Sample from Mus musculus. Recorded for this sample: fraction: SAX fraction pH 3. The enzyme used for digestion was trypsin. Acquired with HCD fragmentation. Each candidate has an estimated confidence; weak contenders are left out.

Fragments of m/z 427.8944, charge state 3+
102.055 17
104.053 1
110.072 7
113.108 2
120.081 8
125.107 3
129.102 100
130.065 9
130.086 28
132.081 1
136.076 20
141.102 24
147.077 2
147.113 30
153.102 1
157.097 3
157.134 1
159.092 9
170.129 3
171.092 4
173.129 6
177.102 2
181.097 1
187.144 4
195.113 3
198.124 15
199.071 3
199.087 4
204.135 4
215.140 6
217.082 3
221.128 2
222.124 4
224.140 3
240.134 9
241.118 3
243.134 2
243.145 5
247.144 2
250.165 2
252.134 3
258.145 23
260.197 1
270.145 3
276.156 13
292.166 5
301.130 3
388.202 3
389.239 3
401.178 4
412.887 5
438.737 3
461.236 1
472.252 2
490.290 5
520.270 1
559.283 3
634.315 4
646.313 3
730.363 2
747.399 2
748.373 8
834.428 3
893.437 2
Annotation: 102.06 (Imm-E); 129.10 (y1-H2O); 130.09 (y1-NH3); 136.08 (Imm-Y); 147.11 (y1); 243.15 (b2); 258.15 (y2-H2O); 276.16 (y2); 388.20 (b3-H2O); 389.24 (y3); 438.74 (y7++); 490.29 (y4); 520.27 (y8++); 559.28 (b9-H2O++); 646.31 (b5-NH3); 730.36 (y6-H2O); 748.37 (y6); 893.44 (b7)
Best candidate: [+57.0215]-GKYKEETIEK (tentative); or GK[+57.0215]YKEETIEK (speculative)
The peaks do not settle the modification site.